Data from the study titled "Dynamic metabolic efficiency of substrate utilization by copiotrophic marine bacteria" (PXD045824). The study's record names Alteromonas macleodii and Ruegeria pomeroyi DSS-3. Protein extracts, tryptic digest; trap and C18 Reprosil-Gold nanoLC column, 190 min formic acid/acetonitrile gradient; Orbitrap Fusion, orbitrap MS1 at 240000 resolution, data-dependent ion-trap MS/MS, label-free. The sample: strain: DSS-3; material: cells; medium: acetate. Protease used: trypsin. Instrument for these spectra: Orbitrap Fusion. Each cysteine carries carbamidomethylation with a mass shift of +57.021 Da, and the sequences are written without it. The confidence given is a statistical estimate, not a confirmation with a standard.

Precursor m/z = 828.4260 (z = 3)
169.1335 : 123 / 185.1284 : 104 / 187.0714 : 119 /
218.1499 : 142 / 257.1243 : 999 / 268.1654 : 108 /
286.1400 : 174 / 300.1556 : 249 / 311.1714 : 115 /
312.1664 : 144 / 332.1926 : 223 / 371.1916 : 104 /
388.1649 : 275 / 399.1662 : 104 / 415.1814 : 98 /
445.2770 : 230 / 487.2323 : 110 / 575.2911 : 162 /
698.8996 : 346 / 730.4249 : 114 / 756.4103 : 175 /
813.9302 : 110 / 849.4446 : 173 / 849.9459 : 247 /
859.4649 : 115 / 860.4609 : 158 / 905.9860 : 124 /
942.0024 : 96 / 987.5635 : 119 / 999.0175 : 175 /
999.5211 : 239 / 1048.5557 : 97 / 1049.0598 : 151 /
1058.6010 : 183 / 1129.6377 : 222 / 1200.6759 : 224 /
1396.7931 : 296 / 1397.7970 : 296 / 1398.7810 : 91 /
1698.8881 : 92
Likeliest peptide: GAQMVDALADDPVAAAKEWVLNAK, high
Modified residues: none; Formula: C109H175N29O35S; Mass error: +1.4 ppm; Explained intensity: 85%; Bond coverage: 17 of 23; Protein: Fatty oxidation complex, alpha subunit (fabJ-1, Q5LPC8); Residues: 192-215; Taxon: Ruegeria pomeroyi; Precursor neutral mass: 2482.256 Da; Order not fixed by the main ion series: G1-Q3, D6-A7, P12-V13, W19-V20, A23-K24
Identified fragments: 185.1284 = internal AL, 187.0714 = internal DA, 218.1499 = y(2), 257.1243 = b(3), 268.1654 = internal PVA, 286.1400 = internal VDA, 300.1556 = internal DAL, 332.1926 = y(3), 371.1916 = internal DALA, 388.1649 = b(4), 415.1814 = internal LADD, 445.2770 = y(4), 487.2323 = b(5), 698.8996 = y(13)^2, 730.4249 = y(6), 756.4103 = y(14)^2, 813.9302 = y(15)^2, 849.4446 = y(16)^2, 849.9459 = y(16)^2+i, 859.4649 = y(7), 905.9860 = y(17)^2, 987.5635 = y(8), 999.0175 = y(19)^2, 999.5211 = y(19)^2+i, 1048.5557 = y(20)^2, 1049.0598 = y(20)^2+i, 1058.6010 = y(9), 1129.6377 = y(10), 1200.6759 = y(11), 1396.7931 = y(13), 1397.7970 = y(13)+i